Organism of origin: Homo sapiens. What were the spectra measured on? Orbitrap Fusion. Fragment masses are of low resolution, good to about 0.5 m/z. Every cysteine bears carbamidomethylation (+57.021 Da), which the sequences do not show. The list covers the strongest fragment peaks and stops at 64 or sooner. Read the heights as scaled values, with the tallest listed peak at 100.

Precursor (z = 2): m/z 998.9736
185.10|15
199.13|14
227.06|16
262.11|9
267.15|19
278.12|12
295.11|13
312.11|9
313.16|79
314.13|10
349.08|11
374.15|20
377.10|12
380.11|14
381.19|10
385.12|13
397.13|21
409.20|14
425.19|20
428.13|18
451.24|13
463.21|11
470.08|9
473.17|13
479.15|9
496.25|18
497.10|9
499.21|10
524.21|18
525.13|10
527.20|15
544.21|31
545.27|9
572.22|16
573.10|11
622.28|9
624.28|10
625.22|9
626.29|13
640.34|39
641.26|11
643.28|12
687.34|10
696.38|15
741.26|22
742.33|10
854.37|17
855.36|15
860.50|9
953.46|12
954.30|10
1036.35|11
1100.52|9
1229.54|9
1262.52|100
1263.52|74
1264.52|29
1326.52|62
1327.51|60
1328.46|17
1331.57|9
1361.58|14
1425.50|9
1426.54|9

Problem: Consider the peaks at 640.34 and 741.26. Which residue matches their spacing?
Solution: The residue matching the gap of 100.92 is threonine (T), residue mass 101.05.

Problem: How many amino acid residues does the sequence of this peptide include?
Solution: Its length is 17 residues.

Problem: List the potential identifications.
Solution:
1) FFGGYVPEM(ox)VLTPDDQR(+10), 99%

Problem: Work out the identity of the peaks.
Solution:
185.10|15 [y1]
199.13|14 [n/a]
227.06|16 [n/a]
262.11|9 [n/a]
267.15|19 [a2]
278.12|12 [n/a]
295.11|13 [b2]
312.11|9 [n/a]
313.16|79 [y2]
314.13|10 [n/a]
349.08|11 [n/a]
374.15|20 [n/a]
377.10|12 [n/a]
380.11|14 [n/a]
381.19|10 [n/a]
385.12|13 [n/a]
397.13|21 [n/a]
409.20|14 [b4]
425.19|20 [n/a]
428.13|18 [y3]
451.24|13 [n/a]
463.21|11 [n/a]
470.08|9 [n/a]
473.17|13 [n/a]
479.15|9 [n/a]
496.25|18 [n/a]
497.10|9 [n/a]
499.21|10 [n/a]
524.21|18 [n/a]
525.13|10 [n/a]
527.20|15 [n/a]
544.21|31 [a5]
545.27|9 [n/a]
572.22|16 [b5]
573.10|11 [n/a]
622.28|9 [y5-H2O]
624.28|10 [n/a]
625.22|9 [n/a]
626.29|13 [n/a]
640.34|39 [y5]
641.26|11 [y5 isotope]
643.28|12 [a6]
687.34|10 [n/a]
696.38|15 [n/a]
741.26|22 [y6]
742.33|10 [y6 isotope]
854.37|17 [y7]
855.36|15 [n/a]
860.50|9 [n/a]
953.46|12 [y8]
954.30|10 [n/a]
1036.35|11 [n/a]
1100.52|9 [y9]
1229.54|9 [y10]
1262.52|100 [n/a]
1263.52|74 [n/a]
1264.52|29 [n/a]
1326.52|62 [y11]
1327.51|60 [y11 isotope]
1328.46|17 [n/a]
1331.57|9 [n/a]
1361.58|14 [n/a]
1425.50|9 [n/a]
1426.54|9 [n/a]